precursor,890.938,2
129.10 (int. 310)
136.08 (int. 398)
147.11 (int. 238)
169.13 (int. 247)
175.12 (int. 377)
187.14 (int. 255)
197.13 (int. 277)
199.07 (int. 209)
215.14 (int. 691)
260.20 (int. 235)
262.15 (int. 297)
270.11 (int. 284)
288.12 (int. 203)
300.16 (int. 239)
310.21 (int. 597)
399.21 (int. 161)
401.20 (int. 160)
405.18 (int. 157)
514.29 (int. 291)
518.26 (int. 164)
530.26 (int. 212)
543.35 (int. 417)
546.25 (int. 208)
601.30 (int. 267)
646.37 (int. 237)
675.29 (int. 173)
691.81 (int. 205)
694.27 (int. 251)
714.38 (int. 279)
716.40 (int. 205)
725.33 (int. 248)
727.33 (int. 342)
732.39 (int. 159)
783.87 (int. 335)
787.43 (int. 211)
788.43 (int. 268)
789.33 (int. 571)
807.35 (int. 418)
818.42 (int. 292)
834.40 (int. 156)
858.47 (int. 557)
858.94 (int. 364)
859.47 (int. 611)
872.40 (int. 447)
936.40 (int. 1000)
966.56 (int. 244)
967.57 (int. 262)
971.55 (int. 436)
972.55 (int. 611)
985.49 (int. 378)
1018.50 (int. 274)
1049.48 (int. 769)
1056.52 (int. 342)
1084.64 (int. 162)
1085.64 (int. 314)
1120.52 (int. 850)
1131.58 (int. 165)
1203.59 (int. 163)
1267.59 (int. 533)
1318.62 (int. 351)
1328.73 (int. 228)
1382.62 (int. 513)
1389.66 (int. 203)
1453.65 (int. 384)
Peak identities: {"y1": 175.12, "a2": 187.14, "b2-H2O": 197.13, "b2": 215.14, "y2": 262.15, "internal IAD": 300.16, "b3-H2O": 310.21, "y3": 399.21, "internal TIAD": 401.20, "internal ADFA": 405.18, "b5": 514.29, "y4": 546.25, "y5": 675.29, "y11^2": 691.81, "b7-H2O": 714.38, "y6-CH4SO": 725.33, "y12^2": 727.33, "b7": 732.39, "y13^2": 783.87, "y6": 789.33, "y14^2": 834.40, "precursor-CH4SO^2": 858.94, "y7-CH4SO": 872.40, "y7": 936.40, "y8-CH4SO": 985.49, "y8": 1049.48, "y9-CH4SO": 1056.52, "y9": 1120.52, "y10-CH4SO": 1203.59, "y10": 1267.59, "y11-CH4SO": 1318.62, "y11": 1382.62, "y12-CH4SO": 1389.66, "y12": 1453.65}
Sequences that fit:
* LTIADFALFNEM[Oxidation]HSR	almost certain, 99%
Chemical formula: C79H121N21O24S | Calculated monoisotopic mass: 1779.8614 Da | Intensity explained: 58% | Cleavages seen: 14 of 14 | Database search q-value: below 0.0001 | Source protein: Bifunctional glutamate/proline--tRNA ligase (GluProRS, P28668) | Protein positions: 116-130 | Order not shown by the fragments: none
Probable second peptide in the scan: IENQQGM[Oxidation]HNLDEIIEAGDGIMVAR, charge 3, m/z 890.43; its peaks: y6 646.37, y8 818.42, y10 1018.50, y11 1131.58

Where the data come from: The analysed material came from Drosophila melanogaster. Experimental condition: strain: S2R+; material: cells; genotype: control knockdown (lacZ dsRNA). Proteolysis was carried out with trypsin. Fragmentation by HCD; spectra measured on Q Exactive Plus.